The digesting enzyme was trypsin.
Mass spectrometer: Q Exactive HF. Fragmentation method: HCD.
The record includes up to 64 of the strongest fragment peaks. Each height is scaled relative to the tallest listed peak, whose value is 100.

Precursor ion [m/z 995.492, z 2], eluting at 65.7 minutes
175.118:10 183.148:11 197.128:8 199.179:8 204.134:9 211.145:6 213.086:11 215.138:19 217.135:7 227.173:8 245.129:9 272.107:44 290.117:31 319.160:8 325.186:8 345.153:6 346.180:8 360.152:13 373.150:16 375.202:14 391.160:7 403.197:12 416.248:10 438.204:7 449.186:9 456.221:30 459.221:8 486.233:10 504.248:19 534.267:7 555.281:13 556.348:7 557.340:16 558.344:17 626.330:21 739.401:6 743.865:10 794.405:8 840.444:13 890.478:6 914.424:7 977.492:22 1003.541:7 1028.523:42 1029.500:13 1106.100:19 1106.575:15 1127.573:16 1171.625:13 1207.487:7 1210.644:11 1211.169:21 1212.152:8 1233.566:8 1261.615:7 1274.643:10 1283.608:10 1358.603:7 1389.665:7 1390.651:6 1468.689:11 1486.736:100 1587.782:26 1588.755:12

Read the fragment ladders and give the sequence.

The precursor at m/z 995.492, charge 2+, has a neutral mass of 1988.969 Da.

y ions in order from the C-terminus, measured from water plus a proton (19.018):
y2 204.134: +185.116 = a gap (could be G + K, in either order)
y3 319.160: +115.026 = maybe D
y4 456.221: +137.061 = H
y5 555.281: +99.060 = V
y6 626.330: +71.049 = A
y7 739.401: +113.071 = L/I
y8 840.444: +101.043 = T
y10 1028.523: +188.079 = a gap (could be G + M, or S + T, in either order)
y11 1127.573: +99.050 = V
y12 1274.643: +147.070 = F
y13 1389.665: +115.022 = D
y14 1486.736: +97.071 = P
y15 1587.782: +101.046 = T
From the last y ion to the whole peptide (MH+): 402.19 = residues not identified by this step

The b series goes from the N-terminus, and its starting value is a proton (1.007):
b(n) 290.117: +289.110 = residues not identified by this step
b(n) 403.197: +113.080 = L/I
b(n) 504.248: +101.051 = T

That gives {289.110}LTPDFV{188.079}TLAVH{115.026}{185.116}; these steps do not settle the rest. Read L as L or I.

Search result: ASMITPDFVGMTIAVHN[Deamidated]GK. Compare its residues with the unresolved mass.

- ASM: calculated 289.110, observed 289.110
- GM: calculated 188.062, observed 188.079
- N[Deamidated]: calculated 115.027, observed 115.026
- GK: calculated 185.116, observed 185.116
The peptide's calculated mass is 1988.970 Da.

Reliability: almost certain
Identified fragments: 197.128 -> int. IT-18, 204.134 -> y2, 213.086 -> int. PD, 215.138 -> int. IT, 217.135 -> int. MI-28, 245.129 -> int. MI, 272.107 -> b3-18, 290.117 -> b3, 319.160 -> y3, 346.180 -> int. MIT, 360.152 -> int. PDF, 375.202 -> a4, 403.197 -> b4, 456.221 -> y4, 459.221 -> int. PDFV, 486.233 -> b5-18, 504.248 -> b5, 555.281 -> y5, 626.330 -> y6, 739.401 -> y7, 743.865 -> y14^2, 794.405 -> y15^2, 840.444 -> y8, 1028.523 -> y10, 1127.573 -> y11, 1233.566 -> b12-18, 1274.643 -> y12, 1389.665 -> y13, 1486.736 -> y14, 1587.782 -> y15